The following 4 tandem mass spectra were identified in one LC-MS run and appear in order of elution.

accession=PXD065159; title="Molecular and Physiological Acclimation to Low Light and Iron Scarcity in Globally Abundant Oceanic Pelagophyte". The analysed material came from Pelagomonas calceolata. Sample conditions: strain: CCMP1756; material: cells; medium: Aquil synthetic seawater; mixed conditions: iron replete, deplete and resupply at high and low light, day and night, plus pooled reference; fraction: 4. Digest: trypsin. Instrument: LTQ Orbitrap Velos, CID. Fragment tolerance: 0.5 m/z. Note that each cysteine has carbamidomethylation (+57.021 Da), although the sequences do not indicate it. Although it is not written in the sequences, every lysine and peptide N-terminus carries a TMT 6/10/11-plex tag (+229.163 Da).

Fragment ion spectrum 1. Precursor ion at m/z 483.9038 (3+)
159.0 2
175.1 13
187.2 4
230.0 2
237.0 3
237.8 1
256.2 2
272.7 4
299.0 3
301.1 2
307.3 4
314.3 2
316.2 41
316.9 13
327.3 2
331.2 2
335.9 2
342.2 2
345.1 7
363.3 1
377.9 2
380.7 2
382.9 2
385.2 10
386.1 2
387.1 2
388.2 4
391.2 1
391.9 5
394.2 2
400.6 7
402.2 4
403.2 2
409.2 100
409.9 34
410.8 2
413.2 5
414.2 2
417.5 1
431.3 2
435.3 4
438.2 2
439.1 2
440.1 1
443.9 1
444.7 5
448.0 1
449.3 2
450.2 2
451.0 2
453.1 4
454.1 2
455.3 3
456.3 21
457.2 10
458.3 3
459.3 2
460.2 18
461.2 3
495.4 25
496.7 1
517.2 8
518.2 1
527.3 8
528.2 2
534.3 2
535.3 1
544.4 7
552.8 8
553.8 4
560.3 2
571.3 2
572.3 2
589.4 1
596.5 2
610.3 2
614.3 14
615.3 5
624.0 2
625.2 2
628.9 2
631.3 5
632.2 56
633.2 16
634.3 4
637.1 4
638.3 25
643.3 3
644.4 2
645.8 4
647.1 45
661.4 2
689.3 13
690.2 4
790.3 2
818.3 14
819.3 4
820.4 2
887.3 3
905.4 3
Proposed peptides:
1) DDGDGESAAARR as its M+1 isotope 0.99
Modified residues: only the fixed ones
Theoretical neutral mass: 1447.6854 Da
Taxon: Pelagomonas calceolata
Fragment matches: y8(2+) at 409.2, b4 at 632.2, y6(2+) at 316.2, b6(2+) at 409.9, y10(2+) at 495.4, y4-NH3 at 456.3, b2 at 460.2, b4 isotope at 633.2, b6 at 818.3, y6-NH3 or b4-H2O at 614.3, y1 at 175.1, b5 at 689.3, y3-NH3 at 385.2, y11(2+) at 552.8, y5-NH3 at 527.3, b3 at 517.2, b1 at 345.1, y6 at 631.3, b6 isotope at 819.3, b5 isotope at 690.2, y3 at 402.2, b7(2+) at 453.1, b7-H2O at 887.3, b2 isotope at 461.2, b7 at 905.4, y3-NH3 isotope at 386.1, y5-NH3 isotope at 528.2, b3 isotope at 518.2

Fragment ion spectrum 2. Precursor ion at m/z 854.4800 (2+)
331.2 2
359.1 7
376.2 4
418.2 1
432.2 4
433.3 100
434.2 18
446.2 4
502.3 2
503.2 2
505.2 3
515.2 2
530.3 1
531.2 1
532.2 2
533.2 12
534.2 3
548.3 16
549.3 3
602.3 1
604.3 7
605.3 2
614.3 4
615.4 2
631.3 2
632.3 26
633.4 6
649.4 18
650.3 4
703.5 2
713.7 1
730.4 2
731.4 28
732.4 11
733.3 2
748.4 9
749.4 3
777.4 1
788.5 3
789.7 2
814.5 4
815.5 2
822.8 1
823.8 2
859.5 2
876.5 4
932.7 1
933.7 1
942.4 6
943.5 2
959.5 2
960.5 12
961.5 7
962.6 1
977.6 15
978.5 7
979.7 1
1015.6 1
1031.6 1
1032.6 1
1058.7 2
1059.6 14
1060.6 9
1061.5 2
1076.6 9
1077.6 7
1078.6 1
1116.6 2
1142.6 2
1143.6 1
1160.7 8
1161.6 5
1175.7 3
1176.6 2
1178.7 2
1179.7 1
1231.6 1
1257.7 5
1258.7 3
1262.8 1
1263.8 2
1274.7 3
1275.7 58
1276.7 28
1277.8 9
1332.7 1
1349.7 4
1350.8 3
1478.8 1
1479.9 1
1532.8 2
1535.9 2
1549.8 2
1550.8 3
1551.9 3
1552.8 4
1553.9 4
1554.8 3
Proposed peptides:
1) ESSVVTQVTN(deam)GK 0.99
Modified residues: deamidation on N10
Theoretical neutral mass: 1706.9456 Da
Fragment matches: y2 at 433.3, b10 at 1275.7, b10 isotope at 1276.7, b5 at 731.4, b4 at 632.3, y2 isotope at 434.2, y4 at 649.4, y3 at 548.3, y7 at 977.6, b8 at 1059.6, b3 at 533.2, b7 at 960.5, b5 isotope at 732.4, y8 at 1076.6, b8 isotope at 1060.6, y5 at 748.4, b9 at 1160.7, y7 isotope at 978.5, b1 at 359.1, a4 at 604.3, b7 isotope at 961.5, y8 isotope at 1077.6, b4 isotope at 633.4, b7-H2O at 942.4, b9 isotope at 1161.6, b10-H2O at 1257.7, y6 at 876.5, b6-H2O at 814.5, y11 at 1349.7, b4-H2O at 614.3, b2 at 446.2, y1 at 376.2, y4 isotope at 650.3, b3 isotope at 534.2, y11 isotope at 1350.8, y3 isotope at 549.3, y5 isotope at 749.4, a3 at 505.2, y9 at 1175.7, y4-H2O at 631.3, y7-H2O at 959.5, b9-H2O at 1142.6, b3-H2O at 515.2, a5 at 703.5, y8-H2O at 1058.7, a1 at 331.2, b6-H2O isotope at 815.5, y9 isotope at 1176.6, b4-H2O isotope at 615.4

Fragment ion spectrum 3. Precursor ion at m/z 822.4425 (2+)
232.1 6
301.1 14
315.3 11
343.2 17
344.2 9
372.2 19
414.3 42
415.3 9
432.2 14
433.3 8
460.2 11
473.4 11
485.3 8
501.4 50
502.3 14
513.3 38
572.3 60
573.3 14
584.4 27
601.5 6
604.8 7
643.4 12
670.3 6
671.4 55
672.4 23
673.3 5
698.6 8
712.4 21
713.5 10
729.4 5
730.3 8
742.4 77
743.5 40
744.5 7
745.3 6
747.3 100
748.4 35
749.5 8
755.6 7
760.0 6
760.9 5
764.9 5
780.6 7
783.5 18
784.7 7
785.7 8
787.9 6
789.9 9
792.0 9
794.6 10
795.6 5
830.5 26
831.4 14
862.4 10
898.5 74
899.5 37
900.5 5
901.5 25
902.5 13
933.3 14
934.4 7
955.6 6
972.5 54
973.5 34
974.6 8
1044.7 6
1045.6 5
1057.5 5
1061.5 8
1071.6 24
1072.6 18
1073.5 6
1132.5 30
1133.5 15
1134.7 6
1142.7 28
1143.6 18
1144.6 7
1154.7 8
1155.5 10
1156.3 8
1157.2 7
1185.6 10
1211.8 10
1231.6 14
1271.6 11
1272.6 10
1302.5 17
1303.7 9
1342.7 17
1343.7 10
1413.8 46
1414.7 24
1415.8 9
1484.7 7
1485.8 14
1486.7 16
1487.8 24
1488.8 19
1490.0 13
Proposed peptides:
1) AAEAVAAPTAEAWR as its M+1 isotope 0.99
Modified residues: only the fixed ones
Theoretical neutral mass: 1641.8678 Da
Fragment matches: b6 at 742.4, b4 at 572.3, b5 at 671.4, y9 at 972.5, b3 at 501.4, y3-H2O at 414.3, b6 isotope at 743.5, y9 isotope at 973.5, y11 at 1142.7, y7 at 830.5, y8 at 901.5, y10 at 1071.6, b5 isotope at 672.4, b2 at 372.2, y10 isotope at 1072.6, y11 isotope at 1143.6, y2-H2O at 343.2, y13 at 1342.7, y3 at 432.2, y7 isotope at 831.4, b1 at 301.1, b3 isotope at 502.3, b4 isotope at 573.3, y8 isotope at 902.5, a5 at 643.4, a3 at 473.4, y12 at 1271.6, y13 isotope at 1343.7, y12 isotope at 1272.6, b11 at 1211.8, y9-NH3 at 955.6

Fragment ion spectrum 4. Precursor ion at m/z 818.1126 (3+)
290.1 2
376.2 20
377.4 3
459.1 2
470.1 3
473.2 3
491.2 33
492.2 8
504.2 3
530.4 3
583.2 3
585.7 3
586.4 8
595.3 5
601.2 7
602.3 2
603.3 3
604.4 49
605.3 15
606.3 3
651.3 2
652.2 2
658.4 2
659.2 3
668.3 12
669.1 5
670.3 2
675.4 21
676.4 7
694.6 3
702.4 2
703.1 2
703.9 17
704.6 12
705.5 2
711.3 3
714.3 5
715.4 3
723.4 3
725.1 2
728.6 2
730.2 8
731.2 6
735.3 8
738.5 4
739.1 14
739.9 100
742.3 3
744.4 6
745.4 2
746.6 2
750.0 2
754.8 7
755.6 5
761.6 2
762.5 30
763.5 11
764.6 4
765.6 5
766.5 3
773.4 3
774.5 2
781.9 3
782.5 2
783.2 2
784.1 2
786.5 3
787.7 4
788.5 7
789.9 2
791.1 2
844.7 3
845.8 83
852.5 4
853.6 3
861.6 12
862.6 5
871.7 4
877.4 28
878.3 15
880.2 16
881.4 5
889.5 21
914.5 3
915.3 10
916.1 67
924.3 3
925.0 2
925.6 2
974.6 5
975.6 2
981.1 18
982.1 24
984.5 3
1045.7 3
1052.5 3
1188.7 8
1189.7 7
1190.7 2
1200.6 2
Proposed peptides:
1) AAGDDAFPTIM(ox)AAIVSAIDK as its M+1 isotope 0.98
Modified residues: oxidation on M11
Theoretical neutral mass: 2450.3133 Da
Taxon: Pelagomonas calceolata
Fragment matches: y12(2+) or b13(2+) at 739.9, b15(2+) at 845.8, y3 at 604.4, y2 at 491.2, y5 at 762.5, b7 at 877.4, y4 at 675.4, y1 at 376.2, b18(2+) at 981.1, b12(2+) at 703.9, b16-H2O(2+) at 880.2, y3 isotope at 605.3, b7 isotope at 878.3, b11(2+) at 668.3, y6 or y14(2+) at 861.6, y5 isotope at 763.5, y2 isotope at 492.2, b10 at 1188.7, b10 isotope at 1189.7, y4 isotope at 676.4, y5-H2O at 744.4, y7 at 974.6, y8 at 1045.7, y7 isotope at 975.6, y4-NH3 at 658.4, y5-H2O isotope at 745.4